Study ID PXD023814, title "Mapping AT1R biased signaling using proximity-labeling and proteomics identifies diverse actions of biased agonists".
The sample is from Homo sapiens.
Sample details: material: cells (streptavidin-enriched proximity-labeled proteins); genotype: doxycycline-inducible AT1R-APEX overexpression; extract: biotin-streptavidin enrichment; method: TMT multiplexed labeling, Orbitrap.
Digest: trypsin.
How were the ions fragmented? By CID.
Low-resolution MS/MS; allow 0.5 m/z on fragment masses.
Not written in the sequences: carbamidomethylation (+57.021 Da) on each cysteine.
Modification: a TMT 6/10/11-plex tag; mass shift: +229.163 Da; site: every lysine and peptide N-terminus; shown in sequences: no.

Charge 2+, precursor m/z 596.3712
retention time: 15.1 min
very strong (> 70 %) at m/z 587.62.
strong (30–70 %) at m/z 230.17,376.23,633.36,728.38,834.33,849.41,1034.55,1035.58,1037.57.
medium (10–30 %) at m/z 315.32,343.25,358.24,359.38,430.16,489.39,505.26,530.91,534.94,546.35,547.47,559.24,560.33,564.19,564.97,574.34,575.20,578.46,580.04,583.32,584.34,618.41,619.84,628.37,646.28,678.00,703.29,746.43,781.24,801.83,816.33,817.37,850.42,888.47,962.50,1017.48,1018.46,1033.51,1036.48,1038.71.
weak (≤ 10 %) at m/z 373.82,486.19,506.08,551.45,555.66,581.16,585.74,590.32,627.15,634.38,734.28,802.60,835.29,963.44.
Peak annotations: 376.23 y1 +K, 489.39 y2 +I, 546.35 y3 +G, 633.36 y4 +S, 849.41 y6 +SE, 343.25 b1 +I, 430.16 b2 +S, 559.24 b3 +E, 646.28 b4 +S, 703.29 b5 +G, 816.33 b6 +I, 358.24 y1-H2O, 628.37 b4-H2O, 587.62 p-H2O^2, 634.38 y4 isotope, 850.42 y6 isotope
Assignment: ISESGIK
Conf.: very strong, 98%
PTMs: only the fixed ones | Formula: C47[13C]8H96N10[15N]2O16 | Calculated mass: 1190.7276 Da | Share of listed intensity explained: 33% | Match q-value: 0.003 | Organism: Homo sapiens